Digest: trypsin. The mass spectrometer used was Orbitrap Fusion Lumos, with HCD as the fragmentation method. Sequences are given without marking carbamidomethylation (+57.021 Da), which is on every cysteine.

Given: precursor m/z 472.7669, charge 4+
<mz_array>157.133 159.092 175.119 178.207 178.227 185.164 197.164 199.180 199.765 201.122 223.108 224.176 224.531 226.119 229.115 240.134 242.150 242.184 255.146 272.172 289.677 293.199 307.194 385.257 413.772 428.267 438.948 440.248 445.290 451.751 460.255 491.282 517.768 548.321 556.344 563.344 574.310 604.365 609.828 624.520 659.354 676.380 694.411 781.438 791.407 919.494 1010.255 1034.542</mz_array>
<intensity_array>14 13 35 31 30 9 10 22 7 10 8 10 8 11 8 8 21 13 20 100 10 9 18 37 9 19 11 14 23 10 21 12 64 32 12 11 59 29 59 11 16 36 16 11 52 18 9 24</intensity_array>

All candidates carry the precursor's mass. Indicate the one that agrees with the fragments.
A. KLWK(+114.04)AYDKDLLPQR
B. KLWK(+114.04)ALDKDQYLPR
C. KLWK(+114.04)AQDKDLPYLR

Selected: B, KLWK(+114.04)ALDKDQYLPR. Looking at matched b and y ions, we get 5 for A, 13 for B and 6 for C.

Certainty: highly likely, 90%
Close rivals: K(+114.04)LWKALDKDQYLPR (less likely, 10%)
Assigned peaks, assuming the first: y1 (175.119); y2 (272.172); y3 (385.257); y4 (548.321); y5 (676.380); y6 (791.407); y7 (919.494); y7 2+ (460.255); y8 2+ (517.768); y9 2+ (574.310); y10 2+ (609.828); b2 (242.184); b3 (428.267); y2-NH3 (255.146); y5-NH3 (659.354); b2-H2O (224.176); Imm-W (159.092)